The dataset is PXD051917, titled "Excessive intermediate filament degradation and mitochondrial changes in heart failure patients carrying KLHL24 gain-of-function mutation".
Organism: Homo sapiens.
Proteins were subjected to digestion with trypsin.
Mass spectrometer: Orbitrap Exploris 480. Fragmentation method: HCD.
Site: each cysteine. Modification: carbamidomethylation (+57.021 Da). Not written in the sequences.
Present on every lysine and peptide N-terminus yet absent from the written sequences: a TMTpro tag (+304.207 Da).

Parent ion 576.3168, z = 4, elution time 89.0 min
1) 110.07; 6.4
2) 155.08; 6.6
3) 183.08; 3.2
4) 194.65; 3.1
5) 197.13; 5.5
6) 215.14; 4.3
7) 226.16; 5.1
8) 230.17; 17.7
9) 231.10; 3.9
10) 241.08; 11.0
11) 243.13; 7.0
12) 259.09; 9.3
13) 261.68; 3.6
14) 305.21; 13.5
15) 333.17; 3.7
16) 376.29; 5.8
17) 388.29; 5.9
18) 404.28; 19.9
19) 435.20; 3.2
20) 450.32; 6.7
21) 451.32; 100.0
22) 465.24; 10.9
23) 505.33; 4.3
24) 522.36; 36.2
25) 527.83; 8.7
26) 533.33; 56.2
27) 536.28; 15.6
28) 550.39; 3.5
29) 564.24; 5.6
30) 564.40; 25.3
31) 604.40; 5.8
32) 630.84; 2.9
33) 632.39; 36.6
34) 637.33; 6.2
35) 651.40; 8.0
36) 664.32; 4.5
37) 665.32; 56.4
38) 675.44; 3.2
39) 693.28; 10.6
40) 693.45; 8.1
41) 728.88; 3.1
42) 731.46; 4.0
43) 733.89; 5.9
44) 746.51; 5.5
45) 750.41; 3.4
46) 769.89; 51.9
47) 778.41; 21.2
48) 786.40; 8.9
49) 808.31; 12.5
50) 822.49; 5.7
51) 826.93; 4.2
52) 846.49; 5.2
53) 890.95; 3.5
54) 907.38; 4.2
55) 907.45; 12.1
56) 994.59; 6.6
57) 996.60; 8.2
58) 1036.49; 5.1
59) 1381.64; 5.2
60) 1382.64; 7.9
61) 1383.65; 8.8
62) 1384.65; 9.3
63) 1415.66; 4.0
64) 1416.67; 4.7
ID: VEVVDEERYDIEAK (secure, 99%)
PTMs: only the fixed ones | Calculated monoisotopic mass: 2301.2349 Da | Bond coverage: 10 of 13 | Species: Homo sapiens | Residues whose order the peaks leave open: E6-R8, Y9-D10
Assignments:
  451.32 y1
  226.16 y1++
  522.36 y2
  261.68 y2++
  651.40 y3
  728.88 y9++
  786.40 y10++
  404.28 b1
  533.33 b2
  632.39 b3
  731.46 b4
  846.49 b5
  630.84 b8++
  769.89 b10++
  890.95 b12++
  826.93 y11-H2O++
  376.29 a1
  505.33 a2
  604.40 a3
  215.14 internal-IE-CO
  231.10 internal-EE-CO
  241.08 internal-EE-H2O
  243.13 internal-IE
  259.09 internal-EE
  435.20 internal-RYD
  564.24 internal-ERYD
  305.21 tag ion
Further peaks fit a co-eluting peptide: CAELEEELK, 3+, precursor 576.98. Ions: b2 536.28, y2 564.40, b3 665.32, y3 693.45, b4 778.41, y4 822.49, b5 907.45, b6 1036.49